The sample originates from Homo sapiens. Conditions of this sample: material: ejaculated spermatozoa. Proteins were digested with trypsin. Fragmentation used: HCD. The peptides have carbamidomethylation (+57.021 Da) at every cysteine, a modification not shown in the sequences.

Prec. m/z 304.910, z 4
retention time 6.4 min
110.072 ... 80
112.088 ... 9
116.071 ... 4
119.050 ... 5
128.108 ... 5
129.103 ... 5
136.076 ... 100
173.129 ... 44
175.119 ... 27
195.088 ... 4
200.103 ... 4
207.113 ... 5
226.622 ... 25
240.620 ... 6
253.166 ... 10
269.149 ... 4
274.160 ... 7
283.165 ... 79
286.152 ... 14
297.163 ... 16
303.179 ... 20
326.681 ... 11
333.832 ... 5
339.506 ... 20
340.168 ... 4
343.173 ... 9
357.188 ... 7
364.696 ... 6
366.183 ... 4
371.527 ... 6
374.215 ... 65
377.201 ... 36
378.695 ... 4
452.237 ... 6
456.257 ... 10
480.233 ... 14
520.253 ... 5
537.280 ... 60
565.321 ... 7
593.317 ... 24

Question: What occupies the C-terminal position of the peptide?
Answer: R, arginine.

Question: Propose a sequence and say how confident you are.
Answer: SLREGHYAQR 99%

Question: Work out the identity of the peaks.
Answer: 175.119: y1, 303.179: y2, 374.215: y3, 537.280: y4, 366.183: y6^2, 339.506: y8^3, 377.201: y9^3, 286.152: y2-17, 357.188: y3-17, 520.253: y4-17, 173.129: a2, 195.088: int(GH), 200.103: int(AQ), 343.173: int(REG), 456.257: int(LREG), 480.233: int(REGH), 110.072: H immonium, 112.088: R-17 immonium, 136.076: Y immonium

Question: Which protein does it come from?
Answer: Histone H2A-Bbd type 1 (H2AB1, P0C5Y9), residues 38 to 47; number of other genes with the same peptide: 1.

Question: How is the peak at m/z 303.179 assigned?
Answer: The signal at m/z 303.179 corresponds to y2, namely the last 2 residues (QR), charge 1+.

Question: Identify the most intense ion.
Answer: It is Y immonium at m/z 136.076: the immonium ion of tyrosine.